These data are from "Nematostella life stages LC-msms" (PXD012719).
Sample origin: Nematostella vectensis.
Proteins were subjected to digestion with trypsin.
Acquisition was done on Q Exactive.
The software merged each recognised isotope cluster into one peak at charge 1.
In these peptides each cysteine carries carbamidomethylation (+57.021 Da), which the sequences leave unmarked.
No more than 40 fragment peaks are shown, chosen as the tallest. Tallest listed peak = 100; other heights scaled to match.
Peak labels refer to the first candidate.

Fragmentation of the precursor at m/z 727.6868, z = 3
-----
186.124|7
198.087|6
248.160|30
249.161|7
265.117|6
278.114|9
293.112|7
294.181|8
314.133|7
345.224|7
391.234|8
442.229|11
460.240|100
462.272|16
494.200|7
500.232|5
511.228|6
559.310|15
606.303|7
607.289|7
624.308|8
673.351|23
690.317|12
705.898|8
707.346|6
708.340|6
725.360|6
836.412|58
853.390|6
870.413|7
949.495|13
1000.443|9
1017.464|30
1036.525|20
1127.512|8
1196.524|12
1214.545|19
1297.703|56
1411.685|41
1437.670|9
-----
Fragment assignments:
198.09 b2-H2O
248.16 y2
265.12 internal TY
278.11 internal YN
293.11 internal YE
314.13 internal PDT
442.23 y4-H2O
460.24 y4
494.20 b5-NH3
500.23 b9-H2O²⁺
511.23 b5
559.31 y5
606.30 b6-H2O
607.29 b6-NH3
624.31 b6
673.35 y6
707.35 b7-H2O
708.34 b7-NH3
725.36 b7
836.41 y7
870.41 b8-H2O
949.50 y8
1000.44 b9-NH3
1017.46 b9
1036.53 y9
1127.51 b10-H2O
1214.55 b11-H2O
Leading candidate: QSSHALTYEQSLYNVPDTK [99%]
PTMs: none | Chemical formula: C95H145N25O34 | Calculated mass: 2180.0386 Da | Share of listed intensity explained: 69% | Cleavages seen: 11 of 18 | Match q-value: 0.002 | Source protein: Mitochondrial-processing peptidase subunit beta (NEMVEDRAFT_v1g168160, A7S9Y6) | Protein positions: 38-56 | Species: Nematostella vectensis | Order not fixed by the main ion series: Q1-A5, Y8-E9, P16-D17, T18-K19